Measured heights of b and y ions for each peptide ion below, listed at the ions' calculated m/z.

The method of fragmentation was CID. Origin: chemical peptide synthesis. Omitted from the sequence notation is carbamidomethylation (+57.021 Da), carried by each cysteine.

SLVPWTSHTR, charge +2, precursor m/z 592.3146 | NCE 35
201.12 70 b(2)
300.19 60 b(3)
442.72 999 y(7)^2
492.26 250 y(8)^2
500.26 20 y(4)
548.80 20 y(9)^2
583.32 210 b(5)
601.31 40 y(5)
787.38 20 y(6)
884.44 509 y(7)
908.46 10 b(8)
983.51 20 y(8)
1009.51 10 b(9)

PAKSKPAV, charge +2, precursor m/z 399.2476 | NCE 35
118.09 30 y(1)
169.10 440 b(2)
189.12 30 y(2)
251.16 20 y(5)^2
256.66 10 b(5)^2
286.18 380 y(3)
297.19 170 b(3)
305.19 90 b(6)^2
315.20 310 y(6)^2
340.71 949 b(7)^2
350.72 480 y(7)^2
384.22 180 b(4)
414.27 80 y(4)
501.30 639 y(5)
512.32 230 b(5)
609.37 20 b(6)
629.40 999 y(6)
680.41 30 b(7)
700.44 370 y(7)

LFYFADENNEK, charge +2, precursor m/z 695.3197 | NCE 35
261.16 290 b(2)
276.16 30 y(2)
390.20 70 y(3)
424.22 340 b(3)
504.24 160 y(4)
565.24 779 y(9)^2
571.29 150 b(4)
633.28 180 y(5)
638.78 130 y(10)^2
642.33 260 b(5)
748.31 659 y(6)
757.36 120 b(6)
819.35 829 y(7)
886.40 90 b(7)
966.42 829 y(8)
1000.44 40 b(8)
1114.48 40 b(9)
1129.48 999 y(9)
1243.53 80 b(10)
1276.55 20 y(10)

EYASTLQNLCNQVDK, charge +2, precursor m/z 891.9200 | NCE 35
262.14 60 y(2)
293.11 20 b(2)
361.21 110 y(3)
364.15 30 b(3)
451.18 20 b(4)
489.27 90 y(4)
552.23 30 b(5)
559.77 30 y(9)^2
603.31 320 y(5)
616.31 40 y(10)^2
665.31 100 b(6)
666.83 60 y(11)^2
710.35 160 y(12)^2
745.87 230 y(13)^2
763.34 799 y(6)
793.37 110 b(7)
827.40 50 y(14)^2
876.42 420 y(7)
907.42 40 b(8)
990.47 999 y(8)
1020.50 160 b(9)
1118.53 909 y(9)
1180.53 90 b(10)
1231.61 420 y(10)
1294.57 50 b(11)
1332.66 220 y(11)
1419.69 200 y(12)
1422.63 80 b(12)
1490.73 50 y(13)
1521.70 130 b(13)
1636.73 80 b(14)

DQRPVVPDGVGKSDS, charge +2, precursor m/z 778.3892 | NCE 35
400.19 60 b(3)
436.20 30 y(4)
493.23 120 y(5)
592.29 30 y(6)
596.32 50 b(5)
624.84 10 b(12)^2
649.32 370 y(7)
656.85 50 y(13)^2
668.35 340 b(13)^2
695.38 559 b(6)
720.88 999 y(14)^2
725.87 320 b(14)^2
792.44 130 b(7)
861.39 480 y(9)
907.46 450 b(8)
960.46 50 y(10)
964.48 20 b(9)
1063.55 230 b(10)
1120.57 90 b(11)
1156.58 100 y(12)
1248.67 30 b(12)

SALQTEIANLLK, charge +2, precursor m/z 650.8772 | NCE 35
260.20 209 y(2)
272.16 151 b(3)
373.28 174 y(3)
400.22 163 b(4)
487.32 604 y(4)
501.27 151 b(5)
515.30 232 y(9)^2
558.36 779 y(5)
571.84 732 y(10)^2
607.36 35 y(11)^2
630.31 244 b(6)
671.45 569 y(6)
743.39 256 b(7)
800.49 511 y(7)
814.43 279 b(8)
901.54 999 y(8)
928.47 105 b(9)
1029.59 290 y(9)
1041.56 302 b(10)
1142.68 35 y(10)
1154.64 441 b(11)

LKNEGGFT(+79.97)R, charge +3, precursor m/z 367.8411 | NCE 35
175.12 90 y(1)
242.19 90 b(2)
243.14 120 b(4)^2
252.10 160 y(3)^2
271.65 370 b(5)^2
280.62 190 y(4)^2
300.16 90 b(6)^2
309.13 150 y(5)^2
356.13 270 y(2)
373.65 40 y(6)^2
373.70 20 b(7)^2
430.67 120 y(7)^2
464.20 20 b(8)^2
485.27 90 b(4)
494.72 999 y(8)^2
503.20 180 y(3)
542.29 80 b(5)
560.22 290 y(4)
599.31 50 b(6)
617.24 130 y(5)